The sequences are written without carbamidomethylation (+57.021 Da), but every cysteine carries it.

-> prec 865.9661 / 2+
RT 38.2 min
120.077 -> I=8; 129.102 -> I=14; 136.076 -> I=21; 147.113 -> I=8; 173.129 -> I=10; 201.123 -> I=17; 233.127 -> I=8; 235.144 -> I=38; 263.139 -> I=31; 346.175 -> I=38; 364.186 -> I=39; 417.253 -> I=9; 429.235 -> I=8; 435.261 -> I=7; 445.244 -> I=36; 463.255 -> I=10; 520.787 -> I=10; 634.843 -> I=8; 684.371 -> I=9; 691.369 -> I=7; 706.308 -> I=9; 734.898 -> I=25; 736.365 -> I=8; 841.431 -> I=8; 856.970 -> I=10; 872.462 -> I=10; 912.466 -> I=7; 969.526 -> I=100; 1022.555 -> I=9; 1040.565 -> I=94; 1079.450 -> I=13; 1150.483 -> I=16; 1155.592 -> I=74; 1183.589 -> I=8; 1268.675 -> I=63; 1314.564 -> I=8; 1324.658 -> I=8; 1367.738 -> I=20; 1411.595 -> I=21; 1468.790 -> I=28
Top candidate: YVTVIDAPGHRDFIK (confidence 99%)
Chemical formula: C80H123N21O22 | Monoisotopic mass: 1729.9152 Da | Error: +1.4 ppm | Protein's organism: Sordaria macrospora | Order not fixed by the main ion series: Y1-V2, P8-D12
Peak identities:
y1-H2O+ 129.102
Y immonium 136.076
y1+ 147.113
int. VT-CO 173.129
int. VT 201.123
a2+ 235.144
b2+ 263.139
b3-H2O+ 346.175
b3+ 364.186
int. TVID 429.235
a4+ 435.261
b4-H2O+ 445.244
b4+ 463.255
y9++ 520.787
y11++ 634.843
y12++ 684.371
b6+ 691.369
y13++ 734.898
b13++ 736.365
y8+ 969.526
y9-H2O+ 1022.555
y9+ 1040.565
y10+ 1155.592
y11+ 1268.675
b12+ 1324.658
y12+ 1367.738
y13+ 1468.790

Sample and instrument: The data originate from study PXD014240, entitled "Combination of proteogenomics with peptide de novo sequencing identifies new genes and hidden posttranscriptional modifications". The sample material stems from Sordaria macrospora. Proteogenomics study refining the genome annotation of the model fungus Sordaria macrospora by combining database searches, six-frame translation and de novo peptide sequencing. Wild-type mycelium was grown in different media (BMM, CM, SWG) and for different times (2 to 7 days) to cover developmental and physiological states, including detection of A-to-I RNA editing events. Sample details: strain: R19027 (wild type); genotype: wild type; genome: PRJNA391581; material: mycelium; time: 7 days; medium: BMM liquid medium; method: trypsin digestion, pH 8. The protein sample was treated with trypsin for digestion.